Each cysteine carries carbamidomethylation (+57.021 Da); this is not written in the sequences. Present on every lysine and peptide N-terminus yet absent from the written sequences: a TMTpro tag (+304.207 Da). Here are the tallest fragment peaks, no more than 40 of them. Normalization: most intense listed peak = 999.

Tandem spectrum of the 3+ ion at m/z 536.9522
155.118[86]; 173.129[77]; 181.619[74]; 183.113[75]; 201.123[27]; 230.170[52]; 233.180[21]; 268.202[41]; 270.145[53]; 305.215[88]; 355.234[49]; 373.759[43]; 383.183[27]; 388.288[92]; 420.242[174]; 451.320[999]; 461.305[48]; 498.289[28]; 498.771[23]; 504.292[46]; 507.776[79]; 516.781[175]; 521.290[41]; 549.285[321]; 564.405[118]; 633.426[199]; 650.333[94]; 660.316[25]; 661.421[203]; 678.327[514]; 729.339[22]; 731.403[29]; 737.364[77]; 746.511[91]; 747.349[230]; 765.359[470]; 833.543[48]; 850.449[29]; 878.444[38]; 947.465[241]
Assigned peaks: [(173.129, "SL-CO internal"), (183.113, "SL-H2O internal"), (201.123, "SL internal"), (305.215, "intact tag"), (373.759, "y4-H3PO4^2"), (420.242, "b1"), (451.320, "y1"), (504.292, "prec-H3PO4^3"), (521.290, "a2"), (549.285, "b2"), (564.405, "y2"), (633.426, "y3-H3PO4"), (650.333, "a3"), (660.316, "b3-H2O"), (678.327, "b3"), (731.403, "y3"), (737.364, "a4"), (746.511, "y4-H3PO4"), (747.349, "b4-H2O"), (765.359, "b4"), (833.543, "y5-H3PO4"), (850.449, "a5"), (878.444, "b5"), (947.465, "b6-H3PO4")]
Sequence: DEESLS[Phospho]LK, 99%
Modified residues: phosphorylation on S6 | Elemental formula: C54[13C]14H116N11[15N]4O26P | Theoretical neutral mass: 1607.8305 Da | Explained intensity: 79% | Observed mass: 1607.835 Da | Residues the ladder does not order: none

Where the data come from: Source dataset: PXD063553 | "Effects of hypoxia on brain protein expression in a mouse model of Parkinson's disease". Sample: Mus musculus. The sample: strain: C57BL/6J; material: substantia nigra; extract: phosphopeptide enrichment (Fe-NTA); method: TMTpro multiplex, Orbitrap LC-MS/MS; mixed conditions: alpha-synuclein monomer or preformed fibril injection, normoxia (21% oxygen) or hypoxia (11% oxygen). Proteolysis: trypsin. Fragmentation technique: HCD.